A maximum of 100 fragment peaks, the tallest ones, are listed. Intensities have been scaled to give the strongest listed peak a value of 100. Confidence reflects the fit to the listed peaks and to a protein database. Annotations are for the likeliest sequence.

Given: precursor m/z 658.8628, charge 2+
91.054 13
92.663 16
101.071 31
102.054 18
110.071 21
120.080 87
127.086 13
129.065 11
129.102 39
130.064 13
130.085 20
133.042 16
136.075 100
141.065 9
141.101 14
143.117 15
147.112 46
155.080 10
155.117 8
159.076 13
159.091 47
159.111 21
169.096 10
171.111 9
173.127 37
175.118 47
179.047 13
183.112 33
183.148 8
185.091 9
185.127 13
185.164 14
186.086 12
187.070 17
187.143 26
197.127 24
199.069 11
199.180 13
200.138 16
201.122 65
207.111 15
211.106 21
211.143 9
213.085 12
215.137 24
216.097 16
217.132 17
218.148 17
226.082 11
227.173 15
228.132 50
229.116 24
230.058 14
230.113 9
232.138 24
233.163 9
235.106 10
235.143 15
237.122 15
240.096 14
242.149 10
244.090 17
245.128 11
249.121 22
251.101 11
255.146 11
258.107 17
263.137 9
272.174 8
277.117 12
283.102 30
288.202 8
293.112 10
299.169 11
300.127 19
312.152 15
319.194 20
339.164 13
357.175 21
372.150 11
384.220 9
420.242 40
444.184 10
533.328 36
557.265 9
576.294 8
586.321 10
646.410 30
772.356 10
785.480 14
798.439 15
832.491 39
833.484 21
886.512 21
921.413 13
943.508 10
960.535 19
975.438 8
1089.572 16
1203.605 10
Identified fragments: y1 (147.112); y2 (218.148); y3 (319.194); y4 (420.242); y5 (533.328); y6 (646.410); y7 (832.491); y8 (960.535); y9 (1089.572); b2 (228.132); b3 (357.175); y1-H2O (129.102); y1-NH3 (130.085); y2-NH3 (201.122); y8-NH3 (943.508); b2-NH3 (211.106); b3-H2O (339.164); a2 (200.138); internal NEQ (372.150); internal EQW (444.184); internal EQWL (557.265); Imm-Q (101.071); Imm-E (102.054); Imm-W (159.091)
Top candidate: INEQWLLTTAK, probability 0.99
Mods: none; Chemical formula: C60H97N15O18; Calculated monoisotopic mass: 1315.7136 Da; Bond coverage: 9 of 10; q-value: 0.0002; Stretches of unproven order: I1-N2

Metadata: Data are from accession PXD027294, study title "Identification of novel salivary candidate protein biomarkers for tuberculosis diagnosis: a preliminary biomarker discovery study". The sample comes from Homo sapiens. Conditions of this sample: material: saliva. enzyme=trypsin. The fragmentation method was HCD, and the measurements were made on Q Exactive.